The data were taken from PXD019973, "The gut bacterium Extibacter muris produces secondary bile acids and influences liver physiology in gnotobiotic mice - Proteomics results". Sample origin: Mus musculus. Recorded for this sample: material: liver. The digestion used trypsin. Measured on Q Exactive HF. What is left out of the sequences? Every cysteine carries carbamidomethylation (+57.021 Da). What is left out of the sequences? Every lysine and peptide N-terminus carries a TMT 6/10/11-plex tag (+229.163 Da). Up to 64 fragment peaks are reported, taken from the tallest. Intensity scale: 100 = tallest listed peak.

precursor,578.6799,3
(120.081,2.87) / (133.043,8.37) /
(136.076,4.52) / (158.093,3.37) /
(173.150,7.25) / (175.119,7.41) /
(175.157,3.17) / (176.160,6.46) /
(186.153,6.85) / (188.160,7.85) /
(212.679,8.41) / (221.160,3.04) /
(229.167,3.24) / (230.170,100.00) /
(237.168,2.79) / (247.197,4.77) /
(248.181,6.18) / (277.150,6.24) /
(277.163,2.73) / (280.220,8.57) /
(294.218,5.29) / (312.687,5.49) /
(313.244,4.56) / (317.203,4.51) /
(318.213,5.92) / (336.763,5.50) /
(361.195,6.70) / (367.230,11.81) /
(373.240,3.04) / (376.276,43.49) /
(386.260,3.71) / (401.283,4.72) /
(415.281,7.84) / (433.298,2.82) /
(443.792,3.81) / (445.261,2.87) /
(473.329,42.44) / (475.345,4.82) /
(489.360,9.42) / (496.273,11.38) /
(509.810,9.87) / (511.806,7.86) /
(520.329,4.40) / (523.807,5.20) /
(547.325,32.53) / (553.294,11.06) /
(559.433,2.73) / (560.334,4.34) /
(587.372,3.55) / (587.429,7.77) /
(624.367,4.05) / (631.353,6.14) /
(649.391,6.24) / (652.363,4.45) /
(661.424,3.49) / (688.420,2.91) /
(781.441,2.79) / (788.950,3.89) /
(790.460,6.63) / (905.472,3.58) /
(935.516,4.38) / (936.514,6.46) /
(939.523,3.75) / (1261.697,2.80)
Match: KLEGCTNPK
Estimated probability: 99%
Modifications: only the fixed ones
Molecular formula: C67[13C]12H135N16[15N]3O21S
Calculated monoisotopic mass: 1733.0114 Da
Error: +3.7 ppm
Backbone bonds with an ion: 7 of 8
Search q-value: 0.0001
Protein match: Shootin-1 (Shtn1, Q8K2Q9)
Residues: 546-554
Organism: Mus musculus
Precursor neutral mass: 1733.018 Da
Order not shown by the fragments: L2-E3
Fragment assignments:
376.276,y1
473.329,y2
237.168,y2++
587.372,y3
688.420,y4
905.472,y6
587.429,b1
294.218,b1++
415.281,b3++
443.792,b4++
523.807,b5++
1261.697,b7
631.353,b7++
559.433,a1
133.043,imm C(cam)
230.170,cleaved tag